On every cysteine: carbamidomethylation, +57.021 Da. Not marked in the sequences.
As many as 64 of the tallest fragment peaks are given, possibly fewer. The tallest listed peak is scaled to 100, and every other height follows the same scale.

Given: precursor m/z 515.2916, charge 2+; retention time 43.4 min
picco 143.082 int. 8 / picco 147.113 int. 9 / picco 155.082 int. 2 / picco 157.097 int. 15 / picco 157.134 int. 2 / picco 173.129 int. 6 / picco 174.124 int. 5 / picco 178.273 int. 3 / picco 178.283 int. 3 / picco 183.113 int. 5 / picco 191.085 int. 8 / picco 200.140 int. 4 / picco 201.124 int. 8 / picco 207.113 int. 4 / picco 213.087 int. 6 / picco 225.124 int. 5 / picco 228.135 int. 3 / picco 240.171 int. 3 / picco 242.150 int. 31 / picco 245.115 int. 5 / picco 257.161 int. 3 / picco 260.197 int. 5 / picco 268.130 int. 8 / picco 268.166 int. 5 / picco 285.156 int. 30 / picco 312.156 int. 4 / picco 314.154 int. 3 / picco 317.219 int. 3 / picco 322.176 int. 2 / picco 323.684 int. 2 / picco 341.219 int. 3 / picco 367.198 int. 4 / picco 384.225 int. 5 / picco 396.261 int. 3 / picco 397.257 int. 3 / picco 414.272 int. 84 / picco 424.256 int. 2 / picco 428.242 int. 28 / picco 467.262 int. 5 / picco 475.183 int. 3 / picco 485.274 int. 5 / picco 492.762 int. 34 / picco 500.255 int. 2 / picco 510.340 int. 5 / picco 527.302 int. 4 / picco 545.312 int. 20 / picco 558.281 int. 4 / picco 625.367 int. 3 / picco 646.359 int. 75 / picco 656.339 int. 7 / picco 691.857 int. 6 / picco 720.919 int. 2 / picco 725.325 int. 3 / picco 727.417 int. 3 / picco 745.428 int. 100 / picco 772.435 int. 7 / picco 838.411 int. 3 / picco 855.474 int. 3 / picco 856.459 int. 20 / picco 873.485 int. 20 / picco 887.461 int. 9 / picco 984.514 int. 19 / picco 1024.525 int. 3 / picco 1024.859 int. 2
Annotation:
147.113 → y1
155.082 → internal PG
157.097 → b1
173.129 → internal VT-CO
183.113 → internal VT-H2O
200.140 → internal QV-CO
201.124 → internal VT
228.135 → internal QV
257.161 → a2
260.197 → y2
268.130 → b2-NH3
268.166 → internal PGI
285.156 → b2
317.219 → y3
323.684 → y6++
367.198 → b3-NH3
384.225 → b3
396.261 → y4-H2O
414.272 → y4
428.242 → y8-H2O++
467.262 → b4-H2O
485.274 → b4
545.312 → y5
646.359 → y6
727.417 → y7-H2O
745.428 → y7
855.474 → y8-H2O
856.459 → y8-NH3
873.485 → y8
Peptide: (+43.01)-LQVTMPGIK
Posterior probability: 0.85
Alternative assignments: n/a
Molecular formula: C45H80N12O13S
Matched intensity: 69%
Cleavages seen: 8 of 8
Protein: Neuroblast differentiation-associated protein AHNAK (AHNAK, Q09666)
Observed mass: 1028.569 Da

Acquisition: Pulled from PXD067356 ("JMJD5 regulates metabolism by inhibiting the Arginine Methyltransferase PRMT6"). Species listed for the study: Homo sapiens and Mus musculus. The study asks how the dioxygenase JMJD5 acts on its targets and identifies arginine hydroxylation of ISY1, which then inhibits PRMT6. These runs analyse ISY1 in the presence of wild-type or catalytically dead JMJD5, in triplicate, presumably to detect the JMJD5-dependent hydroxylation. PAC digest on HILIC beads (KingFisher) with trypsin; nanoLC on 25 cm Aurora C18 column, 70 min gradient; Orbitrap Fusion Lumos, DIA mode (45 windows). Conditions of this sample: genotype: JMJD5 wild type. Digestion of the proteins employed trypsin. Acquisition: HCD on Orbitrap Fusion Lumos.